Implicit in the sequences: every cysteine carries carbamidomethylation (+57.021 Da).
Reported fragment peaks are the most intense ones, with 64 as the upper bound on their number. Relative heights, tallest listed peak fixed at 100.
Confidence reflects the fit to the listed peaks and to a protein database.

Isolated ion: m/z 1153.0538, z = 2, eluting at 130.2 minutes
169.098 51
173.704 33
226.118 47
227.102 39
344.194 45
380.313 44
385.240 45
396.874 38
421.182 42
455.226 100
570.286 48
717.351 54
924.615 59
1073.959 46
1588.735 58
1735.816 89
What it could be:
#1 FKDLSFQEEYSTLFPASAQP 0.60
Neutral mass: 2304.093 Da
Matched peaks:
- internal PA, 169.10
- y_2-18, 226.12
- y_2-17, 227.10
- y_5-18, 455.23
- y_6, 570.29
- y_7, 717.35
- b_13, 1588.74
- b_14, 1735.82

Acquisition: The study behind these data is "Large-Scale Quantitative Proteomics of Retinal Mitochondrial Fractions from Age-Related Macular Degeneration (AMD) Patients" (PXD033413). Species of origin: Homo sapiens. Sample conditions: material: retinal pigment epithelium, organelle-enriched fraction; clinical group: early AMD (Minnesota Grading System stage 2). enzyme=trypsin. The instrument used was Orbitrap Fusion Lumos.